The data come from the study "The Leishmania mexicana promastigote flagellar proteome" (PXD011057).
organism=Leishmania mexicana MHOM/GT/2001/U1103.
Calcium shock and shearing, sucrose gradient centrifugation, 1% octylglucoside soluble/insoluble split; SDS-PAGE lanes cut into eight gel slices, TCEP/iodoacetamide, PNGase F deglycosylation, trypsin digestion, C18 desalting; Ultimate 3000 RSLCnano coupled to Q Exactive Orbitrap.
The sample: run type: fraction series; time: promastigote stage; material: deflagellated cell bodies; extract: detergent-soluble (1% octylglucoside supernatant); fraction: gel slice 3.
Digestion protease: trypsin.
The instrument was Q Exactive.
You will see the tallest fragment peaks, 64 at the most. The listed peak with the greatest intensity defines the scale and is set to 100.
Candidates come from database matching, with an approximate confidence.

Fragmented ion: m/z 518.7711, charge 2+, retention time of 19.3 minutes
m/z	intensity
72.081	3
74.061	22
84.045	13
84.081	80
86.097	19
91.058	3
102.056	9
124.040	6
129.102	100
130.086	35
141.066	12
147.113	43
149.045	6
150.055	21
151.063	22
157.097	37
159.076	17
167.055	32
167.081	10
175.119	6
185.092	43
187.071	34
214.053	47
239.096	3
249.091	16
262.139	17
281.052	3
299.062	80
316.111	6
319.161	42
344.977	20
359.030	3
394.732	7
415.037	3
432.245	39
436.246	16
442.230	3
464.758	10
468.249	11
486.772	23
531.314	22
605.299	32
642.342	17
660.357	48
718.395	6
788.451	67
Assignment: TM[Oxidation]KEVLGDK [99%]
Mods: oxidation on M2
Elemental formula: C43H77N11O16S
Precursor mass error: +0.6 ppm
Intensity explained: 65%
Backbone bonds with an ion: 8 of 8
Species: Leishmania mexicana
Precursor neutral mass: 1035.528 Da
Stretches of unproven order: none
Peak assignments: 72.081 -> imm(V); 74.061 -> a1; 84.045 -> imm(E-H2O); 84.081 -> imm(K-NH3); 86.097 -> imm(L/I); 102.056 -> imm(E); 129.102 -> y1-H2O; 130.086 -> y1-NH3; 147.113 -> y1; 185.092 -> b2-CH4SO; 249.091 -> b2; 262.139 -> y2; 319.161 -> y3; 394.732 -> y7++; 432.245 -> y4; 436.246 -> y8-CH4SO++; 442.230 -> b4-CH4SO; 468.249 -> y8++; 486.772 -> precursor-CH4SO++; 531.314 -> y5; 605.299 -> b5; 642.342 -> y6-H2O; 660.357 -> y6; 788.451 -> y7